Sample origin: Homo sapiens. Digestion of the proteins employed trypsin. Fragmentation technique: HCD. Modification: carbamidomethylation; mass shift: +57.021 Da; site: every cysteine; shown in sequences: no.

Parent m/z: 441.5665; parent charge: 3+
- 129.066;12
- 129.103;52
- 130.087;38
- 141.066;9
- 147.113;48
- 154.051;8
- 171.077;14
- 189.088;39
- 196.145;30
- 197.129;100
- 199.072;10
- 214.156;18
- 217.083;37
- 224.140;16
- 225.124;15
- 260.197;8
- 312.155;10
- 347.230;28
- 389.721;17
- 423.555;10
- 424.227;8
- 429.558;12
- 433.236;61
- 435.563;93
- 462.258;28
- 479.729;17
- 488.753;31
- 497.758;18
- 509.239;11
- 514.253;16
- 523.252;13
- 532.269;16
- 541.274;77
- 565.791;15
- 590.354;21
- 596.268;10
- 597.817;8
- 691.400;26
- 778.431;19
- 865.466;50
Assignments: 147.11 is y1+ +K, 260.20 is y2+ +L, 347.23 is y3+ +S, 462.26 is y4+ +D, 590.35 is y5+ +K, 691.40 is y6+ +T, 778.43 is y7+ +S, 389.72 is y7++, 865.47 is y8+ +S, 433.24 is y8++, 497.76 is y9++ +E, 541.27 is y10++ +S, 597.82 is y11++ +L, 129.10 is y1-H2O+, 130.09 is y1-NH3+, 424.23 is y8-H2O++, 488.75 is y9-H2O++, 532.27 is y10-H2O++, 224.14 is b2-H2O+, 225.12 is b2-NH3+, 312.16 is b3-NH3+, 479.73 is b9-H2O++, 214.16 is a2+, 435.56 is precursor-H2O+++, 171.08 is ST-H2O internal, 189.09 is ST internal, 199.07 is SE-H2O internal, 217.08 is SE internal
Peptide call: QLSESSTKDSLK (very high, 99%)
Calculated monoisotopic mass: 1321.6725 Da
Precursor mass error: +3.9 ppm
Backbone bonds with an ion: 11 of 11
Order not fixed by the main ion series: none